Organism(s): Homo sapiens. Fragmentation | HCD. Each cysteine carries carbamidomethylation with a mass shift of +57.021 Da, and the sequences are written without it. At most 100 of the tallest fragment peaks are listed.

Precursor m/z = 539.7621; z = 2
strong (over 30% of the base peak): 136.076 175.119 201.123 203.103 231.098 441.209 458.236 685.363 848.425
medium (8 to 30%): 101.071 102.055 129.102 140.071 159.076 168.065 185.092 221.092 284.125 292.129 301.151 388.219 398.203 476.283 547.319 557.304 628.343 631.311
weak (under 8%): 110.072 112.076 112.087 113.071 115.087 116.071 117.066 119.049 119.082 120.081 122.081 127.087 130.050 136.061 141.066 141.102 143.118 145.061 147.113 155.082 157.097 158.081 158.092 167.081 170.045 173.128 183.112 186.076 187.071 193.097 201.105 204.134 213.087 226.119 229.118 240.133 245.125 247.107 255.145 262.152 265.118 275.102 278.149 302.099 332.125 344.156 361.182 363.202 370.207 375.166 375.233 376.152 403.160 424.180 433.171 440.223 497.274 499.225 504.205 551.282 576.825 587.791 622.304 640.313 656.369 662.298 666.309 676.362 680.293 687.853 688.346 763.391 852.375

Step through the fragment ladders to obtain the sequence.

In neutral form, the 2+ precursor at m/z 539.7621 has a mass of 1077.510 Da.

Beginning at water plus a proton (19.018), read the y ions from the C-terminus:
y1 175.119: +156.101 = R
y ion 361.182: +186.063 = a gap that fits W, or A + D, or E + G (order open)
y ion 458.236: +97.054 = P
y ion 557.304: +99.068 = V
y ion 628.343: +71.039 = A
y ion 685.363: +57.020 = G
y ion 848.425: +163.062 = Y
The gap from the last y ion to the whole peptide (MH+) is 230.09, which corresponds to a gap that fits E + T, or M + V (order open)

These steps get as far as [gap 230.09]YGAVP[gap 186.063]R, leaving the gaps open.

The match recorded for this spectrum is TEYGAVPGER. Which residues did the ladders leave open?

- TE: calculated 230.090, observed 230.09
- GE: calculated 186.064, observed 186.063
Calculated mass 1077.509 Da; observed 1077.510 Da.

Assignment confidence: 0.99
What each peak is: 102.055 imm(E), 112.087 imm(R-NH3), 127.087 internal PG-CO, 136.076 imm(Y), 155.082 internal PG, 158.092 y1-NH3, 159.076 internal GE-CO, 175.119 y1, 187.071 internal GE, 193.097 internal YG-CO, 203.103 a2, 213.087 b2-H2O, 221.092 internal YG, 231.098 b2, 284.125 internal PGE, 292.129 internal YGA, 344.156 y3-NH3, 361.182 y3, 376.152 b3-H2O, 433.171 b4-H2O, 440.223 y4-H2O, 441.209 y4-NH3, 458.236 y4, 504.205 b5-H2O, 557.304 y5, 628.343 y6, 685.363 y7, 848.425 y8